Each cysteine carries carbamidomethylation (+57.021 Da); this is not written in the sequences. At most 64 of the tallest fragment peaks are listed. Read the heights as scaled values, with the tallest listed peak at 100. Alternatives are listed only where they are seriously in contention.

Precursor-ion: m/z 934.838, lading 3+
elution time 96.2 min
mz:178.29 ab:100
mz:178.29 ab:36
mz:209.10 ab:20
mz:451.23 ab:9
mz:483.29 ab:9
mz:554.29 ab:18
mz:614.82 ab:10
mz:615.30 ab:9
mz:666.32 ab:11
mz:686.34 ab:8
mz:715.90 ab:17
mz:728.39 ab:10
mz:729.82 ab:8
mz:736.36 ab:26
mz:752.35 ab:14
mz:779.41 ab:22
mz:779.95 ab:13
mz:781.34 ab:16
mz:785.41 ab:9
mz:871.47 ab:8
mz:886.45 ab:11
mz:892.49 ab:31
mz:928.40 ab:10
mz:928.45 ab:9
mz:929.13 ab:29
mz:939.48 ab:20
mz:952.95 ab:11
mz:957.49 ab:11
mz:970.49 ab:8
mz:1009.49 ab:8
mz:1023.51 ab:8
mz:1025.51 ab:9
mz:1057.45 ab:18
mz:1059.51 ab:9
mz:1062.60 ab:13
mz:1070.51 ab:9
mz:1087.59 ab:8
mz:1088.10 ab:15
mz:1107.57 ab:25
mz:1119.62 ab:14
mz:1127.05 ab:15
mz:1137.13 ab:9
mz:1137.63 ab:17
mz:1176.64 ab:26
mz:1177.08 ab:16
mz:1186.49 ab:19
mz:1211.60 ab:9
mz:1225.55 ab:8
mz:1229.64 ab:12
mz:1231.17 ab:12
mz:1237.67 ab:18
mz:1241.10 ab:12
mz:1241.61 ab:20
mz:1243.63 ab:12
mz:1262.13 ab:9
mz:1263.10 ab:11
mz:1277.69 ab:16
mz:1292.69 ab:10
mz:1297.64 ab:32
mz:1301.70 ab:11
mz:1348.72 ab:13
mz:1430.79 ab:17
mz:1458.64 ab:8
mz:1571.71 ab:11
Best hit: ETAALEAVTAPSTVIATGGGIILTEFNR (prob. 90%)
PTMs: none | Elemental formula: C123H204N32O42 | Share of listed intensity explained: 22% | Cleavages seen: 13 of 27 | Organism: Escherichia coli
Assigned peaks:
  666.32 y5
  779.41 y6
  892.49 y7
  1062.60 y9
  1119.62 y10
  1176.64 y11
  1277.69 y12
  1348.72 y13
  615.30 b6
  686.34 b7
  785.41 b8
  886.45 b9
  957.49 b10
  939.48 b10-18

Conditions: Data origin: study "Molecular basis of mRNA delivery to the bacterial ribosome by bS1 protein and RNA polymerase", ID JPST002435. Species of origin: Escherichia coli. Sample details: fraction: peptide SEC fraction 7. Proteolytic enzyme: trypsin. Instrument and fragmentation method: Orbitrap Fusion Lumos, HCD.